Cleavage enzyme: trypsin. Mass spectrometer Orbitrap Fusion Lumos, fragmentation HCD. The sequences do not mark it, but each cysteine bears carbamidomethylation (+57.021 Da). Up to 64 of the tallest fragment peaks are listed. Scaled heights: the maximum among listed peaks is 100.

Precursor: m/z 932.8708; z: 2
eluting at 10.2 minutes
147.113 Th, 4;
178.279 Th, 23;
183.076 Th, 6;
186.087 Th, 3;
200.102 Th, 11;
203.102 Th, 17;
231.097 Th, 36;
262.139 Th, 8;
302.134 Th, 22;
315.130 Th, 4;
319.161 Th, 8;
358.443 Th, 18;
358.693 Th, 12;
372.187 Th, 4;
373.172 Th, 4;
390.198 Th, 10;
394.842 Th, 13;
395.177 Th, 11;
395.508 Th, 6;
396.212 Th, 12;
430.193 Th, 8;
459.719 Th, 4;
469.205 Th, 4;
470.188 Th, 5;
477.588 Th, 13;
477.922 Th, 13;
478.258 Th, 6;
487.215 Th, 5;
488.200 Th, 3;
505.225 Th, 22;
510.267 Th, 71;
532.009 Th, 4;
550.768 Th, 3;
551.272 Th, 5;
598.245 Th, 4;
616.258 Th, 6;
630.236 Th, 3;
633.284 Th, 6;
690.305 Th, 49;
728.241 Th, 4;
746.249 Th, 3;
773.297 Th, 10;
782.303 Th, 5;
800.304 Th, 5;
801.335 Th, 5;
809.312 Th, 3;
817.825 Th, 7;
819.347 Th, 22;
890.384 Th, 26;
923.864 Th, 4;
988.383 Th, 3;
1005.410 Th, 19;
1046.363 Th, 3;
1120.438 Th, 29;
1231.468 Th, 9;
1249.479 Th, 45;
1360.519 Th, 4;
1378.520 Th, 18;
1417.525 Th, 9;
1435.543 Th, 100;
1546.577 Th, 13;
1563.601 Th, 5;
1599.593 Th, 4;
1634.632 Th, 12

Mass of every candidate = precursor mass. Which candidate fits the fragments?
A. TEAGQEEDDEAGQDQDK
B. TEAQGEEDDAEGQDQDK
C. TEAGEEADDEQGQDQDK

The answer is TEAQGEEDDAEGQDQDK, option B. A count of matched b and y ions gives 20 for A, 23 for B and 14 for C.

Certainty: secure
Ion assignments: y1 = 147.11, y2 = 262.14, y3 = 390.20, y4 = 505.23, y5 = 633.28, y6 = 690.31, y7 = 819.35, y8 = 890.38, y9 = 1005.41, y10 = 1120.44, y11 = 1249.48, y12 = 1378.52, y13 = 1435.54, y14 = 1563.60, y14++ = 782.30, y15 = 1634.63, y15++ = 817.83, b2 = 231.10, b3 = 302.13, b4 = 430.19, b5 = 487.22, b6 = 616.26, b13 = 1360.52, y3-H2O = 372.19, y3-NH3 = 373.17, y4-NH3 = 488.20, y7-H2O = 801.34, y9-NH3 = 988.38, y11-H2O = 1231.47, y13-H2O = 1417.53, y14-NH3 = 1546.58, y14-H2O++ = 773.30, y15-NH3++ = 809.31, b5-H2O = 469.21, b5-NH3 = 470.19, b6-H2O = 598.25, a2 = 203.10, parent-H2O++ = 923.86, internal-QG = 186.09, internal-AQ = 200.10, internal-QGE = 315.13